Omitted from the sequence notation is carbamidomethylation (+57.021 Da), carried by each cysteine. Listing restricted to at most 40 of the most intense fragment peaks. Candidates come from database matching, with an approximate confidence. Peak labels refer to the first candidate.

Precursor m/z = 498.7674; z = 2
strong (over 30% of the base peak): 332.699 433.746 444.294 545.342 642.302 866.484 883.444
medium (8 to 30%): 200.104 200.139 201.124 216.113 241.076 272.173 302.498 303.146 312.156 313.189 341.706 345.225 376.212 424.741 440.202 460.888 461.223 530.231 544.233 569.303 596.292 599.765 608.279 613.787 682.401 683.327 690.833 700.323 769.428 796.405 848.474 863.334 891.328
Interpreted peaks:
y_2 +HF	303.146
y_3 +H	440.202
y_5 +GV	596.292
y_6 +S	683.327
y_7 +L	796.405
y_8 +S	883.444
b_2 +IS	201.124
First choice: ISLSGVHHF
ID confidence: high
Alternatives: none in contention
Modifications: none | Chemical formula: C46H69N13O12 | Precursor error: +1.4 ppm | Explained intensity: 16% | Protein: Calsyntenin-1 (CLSTN1, O94985) | Position in protein: 655-663 | Taxon: Homo sapiens | Observed mass: 995.520 Da | Termini: one end was not made by the enzyme | Residues the ladder does not order: G5-V6, H8-F9

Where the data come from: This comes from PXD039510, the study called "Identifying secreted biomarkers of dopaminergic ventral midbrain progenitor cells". The sample derives from Homo sapiens. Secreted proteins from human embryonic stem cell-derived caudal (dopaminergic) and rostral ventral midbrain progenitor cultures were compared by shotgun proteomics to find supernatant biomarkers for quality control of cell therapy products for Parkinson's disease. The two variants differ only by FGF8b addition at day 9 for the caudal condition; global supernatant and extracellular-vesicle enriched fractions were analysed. Sample details: method: label-free LC-MS/MS, Q Exactive HF-X. The proteins were cleaved with trypsin. The data were collected using HCD fragmentation.